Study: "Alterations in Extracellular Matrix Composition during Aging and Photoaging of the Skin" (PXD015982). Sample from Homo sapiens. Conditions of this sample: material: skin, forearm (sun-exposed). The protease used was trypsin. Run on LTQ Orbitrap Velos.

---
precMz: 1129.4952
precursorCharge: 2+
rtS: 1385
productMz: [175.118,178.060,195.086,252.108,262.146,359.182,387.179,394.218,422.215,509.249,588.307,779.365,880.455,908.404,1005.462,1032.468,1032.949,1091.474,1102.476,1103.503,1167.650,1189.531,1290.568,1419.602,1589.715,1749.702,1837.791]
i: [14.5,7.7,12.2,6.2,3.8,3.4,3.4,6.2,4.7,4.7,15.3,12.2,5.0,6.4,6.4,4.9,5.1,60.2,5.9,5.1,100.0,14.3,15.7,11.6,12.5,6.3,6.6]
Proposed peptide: GHGGLSC(+57.02)GLETSGHESNSTQSR - 99%
Modified residues: carbamidomethylation on C7; Molecular formula: C87H140N32O37S; Calculated mass: 2256.9778 Da; Precursor error: -0.9 ppm; Cleavages seen: 13 of 21; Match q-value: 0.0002; Measured neutral mass: 2256.976 Da; Residues whose order the peaks leave open: G1-H2, G4-L5, G8-L9, G13-H14, S16-Q20
What each peak is: 175.118 -> y1 +R, 262.146 -> y2 +S, 779.365 -> y7, 908.404 -> y8 +E, 1102.476 -> y10 +GH, 1189.531 -> y11 +S, 1290.568 -> y12 +T, 1419.602 -> y13 +E, 1589.715 -> y15 +GL, 1032.468 -> y20^2+, 195.086 -> b2 +GH, 252.108 -> b3 +G, 422.215 -> b5 +GL, 509.249 -> b6 +S, 1749.702 -> b18-H2O, 394.218 -> a5